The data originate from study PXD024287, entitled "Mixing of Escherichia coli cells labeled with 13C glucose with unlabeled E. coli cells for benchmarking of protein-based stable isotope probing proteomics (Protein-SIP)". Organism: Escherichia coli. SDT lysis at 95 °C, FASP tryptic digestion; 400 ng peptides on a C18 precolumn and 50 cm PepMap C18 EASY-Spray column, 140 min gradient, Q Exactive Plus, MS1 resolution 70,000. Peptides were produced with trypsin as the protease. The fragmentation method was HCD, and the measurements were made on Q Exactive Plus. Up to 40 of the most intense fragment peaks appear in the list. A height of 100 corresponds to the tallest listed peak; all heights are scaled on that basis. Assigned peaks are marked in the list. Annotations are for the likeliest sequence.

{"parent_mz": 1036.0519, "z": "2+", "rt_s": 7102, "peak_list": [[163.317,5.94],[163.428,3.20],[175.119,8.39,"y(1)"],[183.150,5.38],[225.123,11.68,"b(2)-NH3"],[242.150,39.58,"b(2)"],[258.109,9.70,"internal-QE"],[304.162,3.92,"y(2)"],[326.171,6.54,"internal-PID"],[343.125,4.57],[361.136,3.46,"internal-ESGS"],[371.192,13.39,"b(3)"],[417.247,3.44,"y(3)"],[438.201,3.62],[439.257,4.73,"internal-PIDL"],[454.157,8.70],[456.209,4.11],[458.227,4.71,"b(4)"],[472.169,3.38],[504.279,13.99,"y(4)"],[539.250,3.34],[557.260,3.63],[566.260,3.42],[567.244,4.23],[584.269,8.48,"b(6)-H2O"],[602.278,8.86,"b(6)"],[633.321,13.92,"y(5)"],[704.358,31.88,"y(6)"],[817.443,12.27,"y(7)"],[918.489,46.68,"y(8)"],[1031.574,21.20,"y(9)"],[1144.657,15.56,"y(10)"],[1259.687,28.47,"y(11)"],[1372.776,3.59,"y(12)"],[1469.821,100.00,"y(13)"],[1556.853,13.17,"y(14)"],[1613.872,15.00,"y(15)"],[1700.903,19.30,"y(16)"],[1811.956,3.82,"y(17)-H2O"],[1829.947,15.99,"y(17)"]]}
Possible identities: {"LQESGSPIDLITLAESLER": 0.99}
Modified residues: none
Chemical formula: C89H151N23O33
Calculated mass: 2070.0845 Da
Bond coverage: 17 of 18
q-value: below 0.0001
Source protein: Replicative DNA helicase DnaB (dnaB, Q8X5V3)
Residues: 75-93
Species: Escherichia coli
Measured neutral mass: 2070.089 Da